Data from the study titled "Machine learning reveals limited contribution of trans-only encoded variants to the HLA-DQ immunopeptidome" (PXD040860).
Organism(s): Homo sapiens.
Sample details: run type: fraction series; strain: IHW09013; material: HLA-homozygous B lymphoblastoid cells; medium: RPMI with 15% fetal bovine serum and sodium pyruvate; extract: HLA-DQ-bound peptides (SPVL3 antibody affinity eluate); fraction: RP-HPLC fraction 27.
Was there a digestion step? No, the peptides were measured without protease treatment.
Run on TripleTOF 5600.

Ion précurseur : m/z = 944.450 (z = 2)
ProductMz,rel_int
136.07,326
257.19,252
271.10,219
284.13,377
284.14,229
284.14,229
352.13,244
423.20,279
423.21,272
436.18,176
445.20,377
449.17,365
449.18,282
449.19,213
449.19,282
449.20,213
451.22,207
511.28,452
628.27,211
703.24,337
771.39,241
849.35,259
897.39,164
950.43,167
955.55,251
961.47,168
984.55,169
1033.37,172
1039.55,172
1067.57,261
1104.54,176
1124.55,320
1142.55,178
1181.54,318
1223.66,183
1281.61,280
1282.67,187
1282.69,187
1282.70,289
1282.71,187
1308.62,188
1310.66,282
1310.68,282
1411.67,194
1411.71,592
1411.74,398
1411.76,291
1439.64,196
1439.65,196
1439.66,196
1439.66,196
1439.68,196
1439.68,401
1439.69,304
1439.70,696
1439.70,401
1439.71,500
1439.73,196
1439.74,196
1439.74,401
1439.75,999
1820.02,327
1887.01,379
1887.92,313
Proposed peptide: PNILGRTWEGWEPWM(+15.99) [high, 85%]
Mods: oxidation on M15
Protein match: DNA-dependent protein kinase catalytic subunit (PRKDC, P78527)
Taxon: Homo sapiens
Neutral mass: 1886.885 Da
Residues whose order the peaks leave open: P1-E9, G10-W11, W14-M15
Fragment matches: 352.13 y2 | 449.19 y3 | 1067.57 b9 | 1282.67 a11 | 1310.66 b11 | 1411.71 a12 | 1439.70 b12